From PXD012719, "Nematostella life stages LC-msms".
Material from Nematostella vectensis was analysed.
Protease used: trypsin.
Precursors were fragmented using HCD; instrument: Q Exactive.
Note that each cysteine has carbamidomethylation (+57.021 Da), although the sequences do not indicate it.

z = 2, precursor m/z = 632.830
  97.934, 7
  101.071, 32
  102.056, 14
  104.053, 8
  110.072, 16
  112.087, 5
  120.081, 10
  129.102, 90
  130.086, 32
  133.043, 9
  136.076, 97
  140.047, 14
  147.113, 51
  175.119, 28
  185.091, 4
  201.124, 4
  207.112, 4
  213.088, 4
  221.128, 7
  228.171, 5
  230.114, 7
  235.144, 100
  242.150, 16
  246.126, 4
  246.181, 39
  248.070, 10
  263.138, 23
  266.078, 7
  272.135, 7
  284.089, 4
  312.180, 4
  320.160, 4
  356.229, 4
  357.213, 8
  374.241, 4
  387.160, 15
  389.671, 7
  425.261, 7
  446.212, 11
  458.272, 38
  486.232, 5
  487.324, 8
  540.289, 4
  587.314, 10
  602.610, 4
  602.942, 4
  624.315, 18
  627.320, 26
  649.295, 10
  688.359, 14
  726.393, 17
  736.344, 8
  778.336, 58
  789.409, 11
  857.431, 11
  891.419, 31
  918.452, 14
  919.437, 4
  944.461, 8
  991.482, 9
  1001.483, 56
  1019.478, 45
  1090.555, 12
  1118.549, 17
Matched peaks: 136.076: imm(Y), 129.102: y(1)-H2O, 778.336: b(6), 147.113: y(1), 1019.478: b(8), 246.181: y(2), 101.071: imm(Q), 130.086: y(1)-NH3, 891.419: b(7), 624.315: precursor-NH3++, 1118.549: b(9), 242.150: int. LQ, 387.160: b(3), 102.056: imm(E), 1090.555: a(9), 446.212: b(7)++, 649.295: b(5), 991.482: a(8), 487.324: y(4), 357.213: y(3)-NH3, 389.671: b(6)++, 272.135: b(2), 112.087: imm(R-NH3), 228.171: y(2)-H2O, 486.232: b(4), 374.241: y(3), 356.229: y(3)-H2O
Likeliest peptide: RDDVYELQVK
Chance of being right: 0.99
Modifications: none | Elemental formula: C55H89N15O19 | Calculated monoisotopic mass: 1263.6459 Da | Taxon: Nematostella vectensis
Probably mixed in: YVGSMVSDLHR/2 at m/z 632.31, with 175.119: y(1), 263.138: b(2), 312.180: y(2), 320.160: b(3), 425.261: y(3), 540.289: y(4), 627.320: y(5), 726.393: y(6), 857.431: y(7), 944.461: y(8), 1001.483: y(9)